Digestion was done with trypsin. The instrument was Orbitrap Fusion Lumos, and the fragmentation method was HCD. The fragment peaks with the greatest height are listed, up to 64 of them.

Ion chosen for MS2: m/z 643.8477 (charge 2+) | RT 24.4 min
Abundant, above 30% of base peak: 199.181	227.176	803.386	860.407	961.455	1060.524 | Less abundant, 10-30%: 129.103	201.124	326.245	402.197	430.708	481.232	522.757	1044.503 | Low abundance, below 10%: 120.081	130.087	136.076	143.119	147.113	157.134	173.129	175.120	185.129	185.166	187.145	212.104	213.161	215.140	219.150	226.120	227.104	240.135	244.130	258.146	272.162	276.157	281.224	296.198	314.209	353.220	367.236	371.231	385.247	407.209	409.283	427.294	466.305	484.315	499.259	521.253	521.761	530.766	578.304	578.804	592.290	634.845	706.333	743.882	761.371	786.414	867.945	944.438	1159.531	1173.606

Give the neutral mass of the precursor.
1285.681 Da [(m/z − 1.00728) × 2].

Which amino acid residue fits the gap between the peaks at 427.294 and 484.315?
Delta = 57.021; match: glycine (G) (residue mass 57.021).

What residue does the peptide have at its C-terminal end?
Arginine [R].

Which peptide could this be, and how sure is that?
ILVTGPNANTMR
How sure: very strong, 99%

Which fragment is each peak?
y1 175.12 | y3 407.21 | y4 521.25 | y5 592.29 | y6 706.33 | y7 803.39 | y7 2+ 402.20 | y8 860.41 | y8 2+ 430.71 | y9 961.46 | y9 2+ 481.23 | y10 1060.52 | y10 2+ 530.77 | y11 1173.61 | b2 227.18 | b3 326.25 | b4 427.29 | b5 484.32 | y9-NH3 944.44 | y10-H2O 2+ 521.76 | y11-H2O 2+ 578.30 | b4-H2O 409.28 | b5-H2O 466.31 | a2 199.18 | precursor-H2O 2+ 634.85 | int(VT-CO) 173.13 | int(LV-CO) 185.17 | int(VT) 201.12 | int(PN) 212.10 | int(LV) 213.16 | int(VTG-H2O) 240.14 | int(VTG) 258.15 | int(LVT-H2O) 296.20 | int(LVT) 314.21 | int(LVTG) 371.23 | y11-H2O 2+ 13C 578.80

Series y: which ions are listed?
y1, y3, y4, y5, y6, y7, y8, y9, y10 and y11.